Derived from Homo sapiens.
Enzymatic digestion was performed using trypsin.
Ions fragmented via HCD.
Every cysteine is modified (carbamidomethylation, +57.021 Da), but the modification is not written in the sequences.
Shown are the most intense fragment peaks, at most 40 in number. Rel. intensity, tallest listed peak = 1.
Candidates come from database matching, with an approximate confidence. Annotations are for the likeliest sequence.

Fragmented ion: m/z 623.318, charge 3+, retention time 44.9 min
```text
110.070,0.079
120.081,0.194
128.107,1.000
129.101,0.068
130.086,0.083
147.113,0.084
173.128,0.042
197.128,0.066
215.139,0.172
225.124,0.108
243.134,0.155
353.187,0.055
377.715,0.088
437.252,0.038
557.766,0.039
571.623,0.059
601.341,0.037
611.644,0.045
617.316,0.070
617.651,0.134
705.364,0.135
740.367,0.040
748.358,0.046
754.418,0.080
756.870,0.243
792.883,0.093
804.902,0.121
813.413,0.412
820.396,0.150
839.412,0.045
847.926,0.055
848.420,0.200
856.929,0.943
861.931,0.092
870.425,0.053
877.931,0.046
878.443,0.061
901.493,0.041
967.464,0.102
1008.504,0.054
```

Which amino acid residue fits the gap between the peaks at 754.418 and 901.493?
The spacing comes out at 147.075. That corresponds to phenylalanine (F), residue mass 147.068.

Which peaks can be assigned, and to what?
147.113	y1 +K
705.364	y5
353.187	y5++
820.396	y6 +D
967.464	y7 +F
557.766	y8++ +F
756.870	y11++ +NRQ
813.413	y12++ +L
856.929	y13++ +S
571.623	y13+++
243.134	b2 +(ac)-LS
754.418	b6
377.715	b6++
901.493	b7 +F
129.101	y1-H2O
130.086	y1-NH3
748.358	y11-NH3++
804.902	y12-NH3++
847.926	y13-H2O++
848.420	y13-NH3++
225.124	b2-H2O
128.107	a1
215.139	a2
617.316	precursor-H2O+++
617.651	precursor-NH3+++
120.081	imm F

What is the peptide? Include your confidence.
(ac)-LSLNRQFFDERWSK
Assignment confidence: 0.99